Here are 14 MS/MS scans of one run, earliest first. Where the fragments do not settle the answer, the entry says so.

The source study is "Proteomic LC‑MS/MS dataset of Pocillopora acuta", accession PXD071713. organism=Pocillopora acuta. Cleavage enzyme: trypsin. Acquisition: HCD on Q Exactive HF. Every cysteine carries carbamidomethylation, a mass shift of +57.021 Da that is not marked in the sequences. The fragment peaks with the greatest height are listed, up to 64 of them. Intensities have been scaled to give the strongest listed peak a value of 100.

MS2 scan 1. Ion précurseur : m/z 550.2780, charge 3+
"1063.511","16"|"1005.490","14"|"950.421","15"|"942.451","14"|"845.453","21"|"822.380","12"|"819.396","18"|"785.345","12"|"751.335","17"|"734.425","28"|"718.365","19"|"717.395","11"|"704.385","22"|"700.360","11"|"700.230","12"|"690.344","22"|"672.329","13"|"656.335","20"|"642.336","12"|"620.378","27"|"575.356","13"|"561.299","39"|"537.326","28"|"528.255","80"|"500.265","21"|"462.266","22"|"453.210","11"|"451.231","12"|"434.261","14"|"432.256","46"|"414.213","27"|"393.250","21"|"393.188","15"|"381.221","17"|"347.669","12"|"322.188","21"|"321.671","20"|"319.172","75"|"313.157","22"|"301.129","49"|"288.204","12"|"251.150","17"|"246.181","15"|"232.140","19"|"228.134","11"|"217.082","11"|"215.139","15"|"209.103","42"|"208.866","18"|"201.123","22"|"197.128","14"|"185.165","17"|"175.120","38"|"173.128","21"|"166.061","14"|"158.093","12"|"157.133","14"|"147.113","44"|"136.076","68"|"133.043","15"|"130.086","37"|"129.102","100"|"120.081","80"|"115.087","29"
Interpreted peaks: y1 +K (147.113), y2 +V (246.181), y3 +F (393.250), y3^2 (197.128), y6 +GGI (620.378), y7 +N (734.425), b2 +YH (301.129), b3 +L (414.213), b4 +N (528.255), b5^2 +P (313.157), b6 +C (785.345), y1-18 (129.102), y1-17 (130.086), y7-17 (717.395), y8-17 (845.453), y9-17 (1005.490), a4 (500.265), internal GGI (228.134), imm(F) (120.081), imm(C(cam)) (133.043), imm(Y) (136.076)
ID: YHLNPCQNGGIFVK selected as M+2 [99%]
Molecular formula: C74H111N21O20S; Cleavages seen: 10 of 13; Observed mass: 1647.812 Da (M+2 peak)

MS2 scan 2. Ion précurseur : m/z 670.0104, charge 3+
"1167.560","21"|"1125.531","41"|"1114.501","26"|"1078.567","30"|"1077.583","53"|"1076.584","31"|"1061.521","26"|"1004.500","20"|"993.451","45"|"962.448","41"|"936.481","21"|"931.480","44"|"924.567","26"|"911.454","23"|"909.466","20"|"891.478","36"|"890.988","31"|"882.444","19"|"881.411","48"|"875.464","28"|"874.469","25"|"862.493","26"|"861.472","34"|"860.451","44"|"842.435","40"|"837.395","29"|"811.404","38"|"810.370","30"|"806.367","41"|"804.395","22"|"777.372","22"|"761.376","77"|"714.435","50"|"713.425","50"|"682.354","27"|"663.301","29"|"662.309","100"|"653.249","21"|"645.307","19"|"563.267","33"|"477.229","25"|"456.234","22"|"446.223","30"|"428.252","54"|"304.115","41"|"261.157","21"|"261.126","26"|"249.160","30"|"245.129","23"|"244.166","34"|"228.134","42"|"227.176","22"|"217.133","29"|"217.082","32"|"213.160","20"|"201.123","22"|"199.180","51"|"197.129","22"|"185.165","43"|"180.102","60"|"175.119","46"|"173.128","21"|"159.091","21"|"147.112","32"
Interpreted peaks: y1 +K (147.112), y2 +N (261.157), y4 +SE (477.229), y6 +GQ (662.309), y7 +V (761.376), y8 +V (860.451), y9 +A (931.480), y10 +F (1078.567), y15^2 (811.404), b2 +VQ (228.134), y8-18 (842.435), y10-17 (1061.521), b9-18 (911.454)
ID: VQASLQSNTFAVVGQSENK selected as M+1 [99%]
Molecular formula: C85H139N25O31; Cleavages seen: 10 of 18; Observed mass: 2007.009 Da (M+1 peak)

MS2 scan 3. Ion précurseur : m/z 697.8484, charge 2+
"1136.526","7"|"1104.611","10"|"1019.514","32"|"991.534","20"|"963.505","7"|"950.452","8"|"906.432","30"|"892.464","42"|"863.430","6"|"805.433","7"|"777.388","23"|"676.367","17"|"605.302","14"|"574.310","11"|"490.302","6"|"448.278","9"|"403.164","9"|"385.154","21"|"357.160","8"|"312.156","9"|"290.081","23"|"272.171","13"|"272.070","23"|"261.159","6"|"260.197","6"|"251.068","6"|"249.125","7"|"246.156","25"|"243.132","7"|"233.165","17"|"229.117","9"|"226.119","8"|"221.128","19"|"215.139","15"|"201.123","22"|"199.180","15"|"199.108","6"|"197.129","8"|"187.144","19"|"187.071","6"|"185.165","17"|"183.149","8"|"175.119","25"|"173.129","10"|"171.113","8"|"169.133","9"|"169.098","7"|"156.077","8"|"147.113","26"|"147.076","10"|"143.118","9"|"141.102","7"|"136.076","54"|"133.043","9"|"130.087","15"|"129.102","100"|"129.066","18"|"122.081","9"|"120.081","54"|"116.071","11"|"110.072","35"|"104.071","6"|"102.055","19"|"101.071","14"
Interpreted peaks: y1 +K (147.113), y2 +L (260.197), y4 +ST (448.278), y7 +EDI (805.433), y8 +S (892.464), y9 +V (991.534), y10 +L (1104.611), b2 +EC (290.081), b3 +L (403.164), y1-18 (129.102), y1-17 (130.087), b2-18 (272.070), b3-18 (385.154), a1 (102.055), imm(C(cam)) (133.043)
ID: ECLVSEDISTLK selected as M+1 [99%]
Molecular formula: C58H100N14O23S; Cleavages seen: 7 of 11; Observed mass: 1393.682 Da (M+1 peak)

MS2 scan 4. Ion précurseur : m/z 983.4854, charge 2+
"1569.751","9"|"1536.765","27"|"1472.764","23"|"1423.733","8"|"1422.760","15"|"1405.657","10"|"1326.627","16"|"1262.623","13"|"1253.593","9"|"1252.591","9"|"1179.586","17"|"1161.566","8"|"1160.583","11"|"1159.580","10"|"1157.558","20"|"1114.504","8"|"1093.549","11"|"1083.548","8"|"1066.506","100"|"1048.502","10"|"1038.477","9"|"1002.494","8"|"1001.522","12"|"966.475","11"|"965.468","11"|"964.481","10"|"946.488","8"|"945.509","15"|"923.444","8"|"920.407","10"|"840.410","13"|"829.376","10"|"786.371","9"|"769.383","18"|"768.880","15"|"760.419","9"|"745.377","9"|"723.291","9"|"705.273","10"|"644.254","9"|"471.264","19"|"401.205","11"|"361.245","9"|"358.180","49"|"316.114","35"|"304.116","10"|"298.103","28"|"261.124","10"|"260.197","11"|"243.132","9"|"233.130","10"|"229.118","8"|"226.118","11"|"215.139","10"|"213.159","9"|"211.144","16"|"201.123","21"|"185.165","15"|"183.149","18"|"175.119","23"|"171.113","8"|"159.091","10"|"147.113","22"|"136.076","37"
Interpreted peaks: y1 +K (147.113), y2 +L (260.197), y8 (840.410), y10 +PE (1066.506), y11 +I (1179.586), y12 +M(+15.99) (1326.627), y14 +PI (1536.765), y14^2 (768.880), b3 +EAD (316.114), b7 (786.371), y10-18 (1048.502), y12-64 (1262.623), y14-64 (1472.764), b3-18 (298.103), internal PIM(+15.99) (358.180), internal IPIM(+15.99) (471.264), imm(Y) (136.076), y14^2 isotope (769.383)
ID: EADIPIM(+15.99)IPEGSSADYLK selected as M+1 [90%]
Molecular formula: C86H137N19O31S; Cleavages seen: 8 of 17; Observed mass: 1964.956 Da (M+1 peak)

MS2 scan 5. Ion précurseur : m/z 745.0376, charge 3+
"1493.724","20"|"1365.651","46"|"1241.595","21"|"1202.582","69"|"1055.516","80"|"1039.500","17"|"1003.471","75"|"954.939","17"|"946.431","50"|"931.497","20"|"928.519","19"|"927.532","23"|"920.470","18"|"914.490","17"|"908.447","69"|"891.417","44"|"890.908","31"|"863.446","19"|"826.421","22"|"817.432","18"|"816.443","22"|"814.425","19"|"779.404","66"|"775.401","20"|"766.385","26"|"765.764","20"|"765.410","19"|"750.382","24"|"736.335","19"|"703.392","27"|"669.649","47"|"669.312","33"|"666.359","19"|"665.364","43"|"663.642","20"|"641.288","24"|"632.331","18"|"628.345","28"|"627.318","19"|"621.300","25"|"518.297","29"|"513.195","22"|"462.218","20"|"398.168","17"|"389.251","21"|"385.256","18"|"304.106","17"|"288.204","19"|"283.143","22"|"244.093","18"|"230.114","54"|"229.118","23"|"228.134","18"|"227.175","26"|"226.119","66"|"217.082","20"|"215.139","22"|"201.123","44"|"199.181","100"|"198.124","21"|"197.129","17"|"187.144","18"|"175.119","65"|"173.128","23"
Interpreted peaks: y1 +R (175.119), y2 +L (288.204), y3 +T (389.251), y4 +E (518.297), y5 +F (665.364), y6 +N (779.404), y7 +E (908.447), y8 +F (1055.516), y9 +F (1202.582), y10 +Y (1365.651), y11 +K (1493.724), y14^2 +GDD (890.908), y15^2 +Q (954.939), y16^2 +P (1003.471), y16^3 (669.312), b2 +II (227.175), y7-17 (891.417), y15-17^2 (946.431), a2 (199.181), internal TL-28 (187.144), internal TL-18 (197.129), internal PQ-28 (198.124), internal TL (215.139), internal PQ (226.119), internal EN (244.093), internal PQGD (398.168), internal PQGDD (513.195), internal PQGDDK (641.288), y16^3 isotope (669.649)
ID: IIPQGDDKYFFENFETLR selected as M+1 [99%]
Molecular formula: C104H150N24O31; Cleavages seen: 14 of 17; Observed mass: 2232.091 Da (M+1 peak)

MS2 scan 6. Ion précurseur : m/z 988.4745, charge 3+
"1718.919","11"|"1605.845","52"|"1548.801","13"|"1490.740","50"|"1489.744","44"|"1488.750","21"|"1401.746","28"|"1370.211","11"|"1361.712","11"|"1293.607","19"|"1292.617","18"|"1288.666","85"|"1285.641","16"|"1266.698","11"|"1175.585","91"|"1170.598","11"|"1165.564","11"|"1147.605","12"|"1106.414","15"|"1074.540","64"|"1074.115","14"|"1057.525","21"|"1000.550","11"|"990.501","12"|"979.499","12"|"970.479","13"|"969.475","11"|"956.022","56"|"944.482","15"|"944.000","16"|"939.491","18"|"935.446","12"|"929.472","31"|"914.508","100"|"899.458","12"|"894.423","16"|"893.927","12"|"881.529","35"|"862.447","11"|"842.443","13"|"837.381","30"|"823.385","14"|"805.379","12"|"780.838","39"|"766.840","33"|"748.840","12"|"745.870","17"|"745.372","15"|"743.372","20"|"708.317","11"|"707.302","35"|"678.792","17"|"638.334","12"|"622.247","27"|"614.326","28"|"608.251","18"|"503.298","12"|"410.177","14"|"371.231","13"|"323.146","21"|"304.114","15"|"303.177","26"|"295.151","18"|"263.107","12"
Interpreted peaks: y5 (503.298), y9 (914.508), y10 +C (1074.540), y11 +T (1175.585), y12 +L (1288.666), y13 +I (1401.746), y14 +F (1548.801), y15 +G (1605.845), y16 +L (1718.919), b4 (323.146), b5 +S (410.177), b11^2 (622.247), b12^2 +L (678.792), b13^2 +G (707.302), b14^2 +F (780.838), b15^2 +I (837.381), b16^2 +L (893.927), y10-17 (1057.525), b17-18^2 (935.446), a4 (295.151), b16^2 isotope (894.423)
ID: GAGHSFM(+15.99)WSEHLGFILTCPSNLGTGLR selected as M+2 [90%]
Molecular formula: C131H197N37O38S2; Cleavages seen: 11 of 26; Observed mass: 2962.402 Da (M+2 peak)

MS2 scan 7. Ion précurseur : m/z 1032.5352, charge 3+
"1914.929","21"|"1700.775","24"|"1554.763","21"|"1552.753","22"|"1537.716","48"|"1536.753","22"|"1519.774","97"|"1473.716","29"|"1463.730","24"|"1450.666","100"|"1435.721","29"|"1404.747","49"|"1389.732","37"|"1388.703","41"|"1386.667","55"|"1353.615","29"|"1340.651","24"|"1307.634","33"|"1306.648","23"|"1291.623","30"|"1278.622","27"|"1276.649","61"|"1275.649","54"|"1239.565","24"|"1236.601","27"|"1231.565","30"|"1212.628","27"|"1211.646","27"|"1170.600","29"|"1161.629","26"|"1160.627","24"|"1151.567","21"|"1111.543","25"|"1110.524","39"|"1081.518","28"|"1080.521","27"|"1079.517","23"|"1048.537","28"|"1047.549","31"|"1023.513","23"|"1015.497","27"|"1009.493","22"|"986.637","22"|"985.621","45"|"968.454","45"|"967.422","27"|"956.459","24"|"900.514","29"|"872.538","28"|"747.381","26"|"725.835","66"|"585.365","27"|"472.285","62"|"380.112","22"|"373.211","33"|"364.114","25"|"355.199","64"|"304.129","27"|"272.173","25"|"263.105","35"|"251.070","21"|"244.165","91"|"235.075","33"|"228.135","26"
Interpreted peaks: y4 (472.285), y6 +M(+15.99)Q (747.381), y8 +FD (1009.493), y9 +T (1110.524), y10 +E (1239.565), y12 +GG (1353.615), y13 +P (1450.666), y13^2 (725.835), y14 +S (1537.716), y15 +Y (1700.775), y20^2 (1111.543), b8 (872.538), b9 +I (985.621), y4-17^2 (228.135), y13-64 (1386.667)
ID: FSKPVTVIIPTPLYSPGGETFDM(+15.99)QPSLR selected as M+2 [90%]
Molecular formula: C142H221N33O42S; Cleavages seen: 11 of 27; Observed mass: 3094.584 Da (M+2 peak)

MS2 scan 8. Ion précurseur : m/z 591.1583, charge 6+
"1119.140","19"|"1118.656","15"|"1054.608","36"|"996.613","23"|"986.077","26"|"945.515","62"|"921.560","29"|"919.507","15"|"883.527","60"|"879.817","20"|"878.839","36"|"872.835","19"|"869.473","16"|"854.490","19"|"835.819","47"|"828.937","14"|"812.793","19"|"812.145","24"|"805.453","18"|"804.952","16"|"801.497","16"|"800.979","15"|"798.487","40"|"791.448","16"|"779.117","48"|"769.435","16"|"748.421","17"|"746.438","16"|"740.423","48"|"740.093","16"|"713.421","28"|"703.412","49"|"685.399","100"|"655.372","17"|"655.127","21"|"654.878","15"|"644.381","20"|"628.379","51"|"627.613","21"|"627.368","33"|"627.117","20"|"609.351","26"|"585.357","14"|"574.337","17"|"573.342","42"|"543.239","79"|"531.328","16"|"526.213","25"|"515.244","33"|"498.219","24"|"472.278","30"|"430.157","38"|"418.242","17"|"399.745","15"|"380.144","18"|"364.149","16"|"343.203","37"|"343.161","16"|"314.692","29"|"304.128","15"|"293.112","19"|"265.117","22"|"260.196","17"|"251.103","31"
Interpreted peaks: y3 +KDR (418.242), y4 +L (531.328), y5 +P (628.379), y5^2 (314.692), y6 +G (685.399), y6^2 (343.203), y7 +L (798.487), y7^2 (399.745), y14^2 (800.979), y16^2 +LQ (921.560), y17^2 +E (986.077), y18^2 +H (1054.608), y18^3 (703.412), y19^2 +Q (1118.656), y20^3 +V (779.117), y21^3 +V (812.145), y22^3 +A (835.819), y23^3 +E (878.839), b4 (430.157), b5 +I (543.239), b5-17 (526.213), a5 (515.244), internal SY (251.103), internal YE-28 (265.117), internal YE (293.112), internal DNI (343.161), internal YEA (364.149), internal SYE (380.144)
ID: AEDNILSYEAVVQHELQHTRPVIVLGPLKDR selected as M+2 [98%]
Molecular formula: C157H255N45O48; Cleavages seen: 16 of 30; Observed mass: 3540.906 Da (M+2 peak)

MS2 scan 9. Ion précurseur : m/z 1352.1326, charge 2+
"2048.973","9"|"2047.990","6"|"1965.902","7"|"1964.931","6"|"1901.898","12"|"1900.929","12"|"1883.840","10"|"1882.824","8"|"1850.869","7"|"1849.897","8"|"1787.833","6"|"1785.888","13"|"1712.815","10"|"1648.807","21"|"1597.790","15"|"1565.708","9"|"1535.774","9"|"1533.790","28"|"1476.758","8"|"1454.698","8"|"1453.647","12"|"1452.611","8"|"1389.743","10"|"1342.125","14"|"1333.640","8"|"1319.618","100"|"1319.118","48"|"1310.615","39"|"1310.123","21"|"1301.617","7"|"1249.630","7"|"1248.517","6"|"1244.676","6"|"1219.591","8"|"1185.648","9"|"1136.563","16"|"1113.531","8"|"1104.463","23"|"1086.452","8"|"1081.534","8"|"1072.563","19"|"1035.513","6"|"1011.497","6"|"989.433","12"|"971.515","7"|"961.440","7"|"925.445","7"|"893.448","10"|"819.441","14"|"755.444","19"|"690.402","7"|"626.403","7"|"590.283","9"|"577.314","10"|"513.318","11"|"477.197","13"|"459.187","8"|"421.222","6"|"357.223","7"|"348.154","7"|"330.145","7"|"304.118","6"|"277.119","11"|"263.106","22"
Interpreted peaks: y3 +VM(+15.99)R (421.222), y5 +GV (577.314), y6 +I (690.402), y7 +E (819.441), y9 +TD (1035.513), y10 +T (1136.563), y11 +I (1249.630), y15 (1597.790), y16 +D (1712.815), y17 +H (1849.897), y17^2 (925.445), y18 +D (1964.931), b3 +EAF (348.154), b4 +E (477.197), b5 +L (590.283), b8 +FDH (989.433), b9 +D (1104.463), b11 +GS (1248.517), b13 +GF (1452.611), b14 +I (1565.708), b17 +TTD (1882.824), y3-64 (357.223), y5-64 (513.318), y6-64 (626.403), y7-64 (755.444), y9-64 (971.515), y10-64 (1072.563), y11-64 (1185.648), y13-64 (1389.743), y15-64 (1533.790), y17-64 (1785.888), y17-64^2 (893.448), b3-18 (330.145), b4-18 (459.187), b9-18 (1086.452), a8 (961.440), precursor-18^2 (1342.125), b17 isotope (1883.840)
ID: EAFELFDHDGSGFITTDEIGVVM(+15.99)R selected as M+2 [99%]
Molecular formula: C119H177N29O41S; Cleavages seen: 15 of 23; Observed mass: 2702.251 Da (M+2 peak)

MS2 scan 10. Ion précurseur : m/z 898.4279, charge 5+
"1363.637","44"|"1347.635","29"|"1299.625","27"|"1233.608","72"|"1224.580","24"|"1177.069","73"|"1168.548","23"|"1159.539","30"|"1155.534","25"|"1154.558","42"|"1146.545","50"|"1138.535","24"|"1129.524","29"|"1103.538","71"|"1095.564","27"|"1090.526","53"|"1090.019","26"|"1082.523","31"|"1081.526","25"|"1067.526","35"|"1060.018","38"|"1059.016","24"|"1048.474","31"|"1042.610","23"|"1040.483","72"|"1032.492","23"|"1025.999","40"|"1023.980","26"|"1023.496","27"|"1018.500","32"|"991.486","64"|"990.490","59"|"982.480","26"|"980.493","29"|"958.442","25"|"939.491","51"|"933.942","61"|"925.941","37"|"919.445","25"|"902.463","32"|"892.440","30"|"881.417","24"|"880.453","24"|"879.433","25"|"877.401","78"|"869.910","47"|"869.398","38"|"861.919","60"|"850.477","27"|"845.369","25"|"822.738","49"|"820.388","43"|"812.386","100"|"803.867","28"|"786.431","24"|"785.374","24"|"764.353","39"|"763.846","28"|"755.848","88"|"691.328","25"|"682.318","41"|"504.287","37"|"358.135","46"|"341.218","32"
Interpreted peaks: y9 (1129.524), y11 +PH (1363.637), y11^2 (682.318), y13^2 +EN (803.867), y14^2 +F (877.401), y15^2 +I (933.942), y16^2 +L (990.490), y17^2 +A (1025.999), y18^2 +E (1090.526), y19^2 +Q (1154.558), b12^2 (691.328), b13^2 +E (755.848), b14^2 +L (812.386), b15^2 +V (861.919), b18^2 +NQD (1040.483), b19^2 +V (1090.019), y7-18 (881.417), b19-17^2 (1081.526), internal NQD (358.135)
ID: DVTSHKPQMDELELVNQDVQEALIFENPHTEYTM(+15.99)EALR selected as M+2 [80%]; else DVTSHKPQMDELELVN(+0.98)QDVQEALIFENPHTEYTM(+15.99)EALR selected as M+1 [5%]
Deamidation and a 13C precursor both add about 1 Da.
Observed mass: 4487.103 Da (M+2 peak)

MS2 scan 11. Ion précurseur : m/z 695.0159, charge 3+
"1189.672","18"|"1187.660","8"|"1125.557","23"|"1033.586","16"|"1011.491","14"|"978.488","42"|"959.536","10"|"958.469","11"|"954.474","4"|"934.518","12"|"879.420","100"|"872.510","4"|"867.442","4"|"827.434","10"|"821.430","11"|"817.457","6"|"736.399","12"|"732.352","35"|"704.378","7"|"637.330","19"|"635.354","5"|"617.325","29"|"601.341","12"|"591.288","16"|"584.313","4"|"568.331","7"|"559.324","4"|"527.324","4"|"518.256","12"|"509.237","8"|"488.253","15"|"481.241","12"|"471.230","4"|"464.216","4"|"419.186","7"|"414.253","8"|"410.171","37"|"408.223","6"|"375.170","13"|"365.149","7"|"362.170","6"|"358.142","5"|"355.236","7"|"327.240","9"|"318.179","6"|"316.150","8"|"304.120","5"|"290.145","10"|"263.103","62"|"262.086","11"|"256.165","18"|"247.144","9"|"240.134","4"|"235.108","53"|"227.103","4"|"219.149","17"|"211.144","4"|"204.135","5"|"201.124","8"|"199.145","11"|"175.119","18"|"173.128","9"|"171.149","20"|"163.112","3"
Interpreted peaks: y2 +GK (204.135), y3 +N (318.179), y4 +Y (481.241), y6 +GV (637.330), y7 +V (736.399), y8 +M (867.442), y9 +S (954.474), y10 +G (1011.491), b2 +NM(+15.99) (262.086), b3 +I (375.170), b4 +I (488.253), b5 +L (601.341), b7 +PE (827.434), b8 +M (958.469), y4-17 (464.216), y14-18^2 (732.352), b3-17 (358.142), b4-17 (471.230), b5-17 (584.313), internal VGV (256.165)
ID: NM(+15.99)IILPEMIGSMVGVYNGK selected as M+1 [99%]
Molecular formula: C91H152N22O27S3; Cleavages seen: 14 of 18; Observed mass: 2082.026 Da (M+1 peak)

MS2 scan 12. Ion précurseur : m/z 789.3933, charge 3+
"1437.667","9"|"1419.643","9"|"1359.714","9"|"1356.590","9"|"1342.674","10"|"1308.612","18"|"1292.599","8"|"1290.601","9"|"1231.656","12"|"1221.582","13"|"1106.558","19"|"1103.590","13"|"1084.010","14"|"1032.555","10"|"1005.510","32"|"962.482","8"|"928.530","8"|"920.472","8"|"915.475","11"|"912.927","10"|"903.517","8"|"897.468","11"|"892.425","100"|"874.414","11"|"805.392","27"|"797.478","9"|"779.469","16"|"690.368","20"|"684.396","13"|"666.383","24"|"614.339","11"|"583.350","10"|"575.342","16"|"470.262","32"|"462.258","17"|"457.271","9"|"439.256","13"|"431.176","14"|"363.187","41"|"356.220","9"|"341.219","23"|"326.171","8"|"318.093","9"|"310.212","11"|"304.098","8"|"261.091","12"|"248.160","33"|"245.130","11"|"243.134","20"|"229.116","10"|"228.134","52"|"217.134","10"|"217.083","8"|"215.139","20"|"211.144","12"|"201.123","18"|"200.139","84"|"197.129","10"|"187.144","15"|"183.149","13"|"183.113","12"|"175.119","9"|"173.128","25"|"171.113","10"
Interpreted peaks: y2 +TK (248.160), y3 +D (363.187), y4 +V (462.258), y5 +L (575.342), y6 +D (690.368), y7 +D (805.392), y8 +S (892.425), y9 +L (1005.510), y10 +T (1106.558), y11 +D (1221.582), y12 +S (1308.612), y13 +E (1437.667), b2 +NI (228.134), b3 +L (341.219), b4 +E (470.262), b5 +I (583.350), b6 +T (684.396), b7 +L (797.478), b8 +M (928.530), y8-18 (874.414), y12-18 (1290.601), y13-18 (1419.643), b6-18 (666.383), b7-18 (779.469), b12-18 (1342.674), a2 (200.139), internal LS-28 (173.128), internal LS-18 (183.113), internal IT-28 (187.144), internal IT-18 (197.129), internal LS (201.123), internal IT (215.139), internal ES (217.083), internal LE (243.134), internal ME (261.091), internal SDD (318.093), internal ILE (356.220), internal LSDD (431.176)
ID: NILEITLMESDTLSDDLVDTK selected as M+1 [99%]
Molecular formula: C100H169N23O40S; Cleavages seen: 18 of 20; Observed mass: 2365.158 Da (M+1 peak)

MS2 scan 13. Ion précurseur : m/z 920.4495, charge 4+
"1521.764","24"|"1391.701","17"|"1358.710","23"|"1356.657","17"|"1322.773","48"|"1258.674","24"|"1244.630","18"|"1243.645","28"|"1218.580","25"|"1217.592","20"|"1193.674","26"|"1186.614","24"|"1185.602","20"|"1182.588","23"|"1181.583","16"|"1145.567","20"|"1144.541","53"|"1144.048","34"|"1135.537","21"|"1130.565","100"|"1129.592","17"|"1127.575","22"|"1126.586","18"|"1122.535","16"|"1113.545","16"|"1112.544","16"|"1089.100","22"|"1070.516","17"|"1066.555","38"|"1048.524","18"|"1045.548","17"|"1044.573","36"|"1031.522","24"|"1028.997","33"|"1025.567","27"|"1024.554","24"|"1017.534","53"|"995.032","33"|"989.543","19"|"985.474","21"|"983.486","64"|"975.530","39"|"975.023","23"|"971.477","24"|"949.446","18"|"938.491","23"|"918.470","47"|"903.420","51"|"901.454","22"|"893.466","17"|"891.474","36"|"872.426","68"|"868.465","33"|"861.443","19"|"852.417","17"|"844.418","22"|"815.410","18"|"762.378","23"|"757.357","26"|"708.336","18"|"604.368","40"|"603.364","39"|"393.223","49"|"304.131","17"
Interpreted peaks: y7 (868.465), y8 +D (983.486), y9 +F (1130.565), y10 +L (1243.645), b10 (1185.602), b14^2 (815.410), b16^2 +GG (872.426), b18^2 +PT (971.477), b19^2 +D (1028.997), b21^2 +TE (1144.048), b22^2 +F (1217.592), b30^3 (1144.541), y9-64 (1066.555), y9-18 (1112.544), y9-17 (1113.545), b9-17 (1031.522), b20-18^2 (1070.516), b21-17^2 (1135.537), b10 isotope (1186.614)
ID: DKPIFTAQFHPEAFGGPTDTEFLFDTFM(+15.99)NLVK selected as M+2 [90%]
Molecular formula: C172H246N38O50S; Cleavages seen: 11 of 31; Observed mass: 3677.769 Da (M+2 peak)

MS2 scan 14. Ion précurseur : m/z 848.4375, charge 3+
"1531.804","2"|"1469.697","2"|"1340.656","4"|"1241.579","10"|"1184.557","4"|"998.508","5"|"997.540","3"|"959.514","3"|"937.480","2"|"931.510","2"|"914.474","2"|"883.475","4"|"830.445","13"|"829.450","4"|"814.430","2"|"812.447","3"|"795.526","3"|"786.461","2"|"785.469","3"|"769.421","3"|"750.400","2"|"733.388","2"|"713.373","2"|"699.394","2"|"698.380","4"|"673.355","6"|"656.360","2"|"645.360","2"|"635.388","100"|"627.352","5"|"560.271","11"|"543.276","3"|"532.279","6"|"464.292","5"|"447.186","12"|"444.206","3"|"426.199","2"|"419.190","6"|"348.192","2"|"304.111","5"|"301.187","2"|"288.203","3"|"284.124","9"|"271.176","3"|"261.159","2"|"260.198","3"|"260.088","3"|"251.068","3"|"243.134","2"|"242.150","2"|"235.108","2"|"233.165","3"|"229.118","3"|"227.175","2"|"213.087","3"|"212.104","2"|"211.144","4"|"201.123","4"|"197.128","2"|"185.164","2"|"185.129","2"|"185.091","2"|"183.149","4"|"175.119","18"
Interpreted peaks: y2 +LK (260.198), y4 +GF (464.292), y5 +Y (627.352), y6 +A (698.380), y7 +A (769.421), y8 +N (883.475), y9 +D (998.508), y11 +GE (1184.557), y12 +G (1241.579), y13 +V (1340.656), y14 +E (1469.697), b3 +SDG (260.088), b5 +LA (444.206), b6 +V (543.276), b7 +L (656.360), b8 +G (713.373), b9 +V (812.447), b10 +F (959.514), b5-18 (426.199), internal GLA (242.150)
ID: SDGLAVLGVFIEVGGEDNAAYGFLK selected as M+2 [99%]
Molecular formula: C116H177N27O37; Cleavages seen: 18 of 24; Observed mass: 2542.291 Da (M+2 peak)